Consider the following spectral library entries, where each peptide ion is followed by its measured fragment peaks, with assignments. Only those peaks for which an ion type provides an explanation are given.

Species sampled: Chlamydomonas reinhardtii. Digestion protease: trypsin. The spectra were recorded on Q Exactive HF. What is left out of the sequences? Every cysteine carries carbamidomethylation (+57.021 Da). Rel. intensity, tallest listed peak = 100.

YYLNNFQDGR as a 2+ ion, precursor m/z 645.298
    136.076:16 = imm. Y
    175.119:13 = y(1)
    232.141:9 = y(2)
    299.139:26 = a(2)
    327.133:8 = b(2)
    475.231:8 = y(4)
    850.384:46 = y(7)
    963.465:100 = y(8)
Reliability: 99%

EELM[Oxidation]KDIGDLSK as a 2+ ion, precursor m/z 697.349
    129.102:19 = y(1)-H2O
    147.113:14 = y(1)
    234.144:16 = y(2)
    259.092:16 = b(2)
    347.228:11 = y(3)
    354.165:13 = b(3)-H2O
    519.281:33 = y(5)
    632.363:51 = y(6)
    688.829:11 = parent-NH3++
    747.389:100 = y(7)
    875.474:64 = y(8)
    1071.610:30 = y(10)-CH4SO
    1135.606:15 = y(10)
Reliability: 99%